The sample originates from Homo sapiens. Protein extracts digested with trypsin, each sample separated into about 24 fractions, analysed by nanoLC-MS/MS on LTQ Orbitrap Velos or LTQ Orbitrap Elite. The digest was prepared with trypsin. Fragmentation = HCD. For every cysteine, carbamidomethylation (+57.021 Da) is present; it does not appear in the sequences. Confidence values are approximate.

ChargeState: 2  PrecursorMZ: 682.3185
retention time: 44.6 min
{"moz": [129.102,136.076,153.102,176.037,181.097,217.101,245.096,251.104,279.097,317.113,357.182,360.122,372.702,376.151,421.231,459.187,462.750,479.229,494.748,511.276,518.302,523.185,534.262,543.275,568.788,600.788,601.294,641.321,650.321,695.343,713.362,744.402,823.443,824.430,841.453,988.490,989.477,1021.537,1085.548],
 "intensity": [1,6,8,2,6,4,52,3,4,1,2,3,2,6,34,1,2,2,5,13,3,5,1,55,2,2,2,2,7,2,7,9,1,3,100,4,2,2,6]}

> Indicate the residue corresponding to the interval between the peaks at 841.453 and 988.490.
Measured gap 147.037 versus residue mass 147.035: a match to methionine (M) with oxidation.

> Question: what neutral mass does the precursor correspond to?
Mass (neutral) 1362.622 Da, computed as (m/z − 1.00728) × 2.

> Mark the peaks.
129.102 = y1-H2O+, 136.076 = imm Y, 217.101 = int PM[Oxidation]-CO, 245.096 = int PM[Oxidation], 251.104 = a2+, 279.097 = b2+, 360.122 = int DPM[Oxidation], 372.702 = y6++, 376.151 = b3+, 421.231 = y7++, 459.187 = b4-CH4SO+, 462.750 = y8-CH4SO++, 494.748 = y8++, 511.276 = y9-CH4SO++, 518.302 = y4+, 523.185 = b4+, 543.275 = y9++, 568.788 = y10-CH4SO++, 600.788 = y10++, 601.294 = y10++ isotope, 650.321 = p-CH4SO++, 695.343 = int PPESQR, 744.402 = y6+, 823.443 = y7-H2O+, 824.430 = y7-NH3+, 841.453 = y7+, 988.490 = y8+, 1021.537 = y9-CH4SO+, 1085.548 = y9+

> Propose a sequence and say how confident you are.
YDPM[Oxidation]PPESQRK
Confidence: 0.99
Also possible: none in contention

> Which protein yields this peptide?
1-phosphatidylinositol 4,5-bisphosphate phosphodiesterase gamma-2 (PLCG2, P16885), residues 1048 to 1058.

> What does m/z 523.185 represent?
It is b4+ at m/z 523.185: the first 4 residues (YDPM), charge 1+.

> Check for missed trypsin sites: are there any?
After R10; 1 in total.

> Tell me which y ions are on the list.
y4, y6, y7, y8, y9 and y10.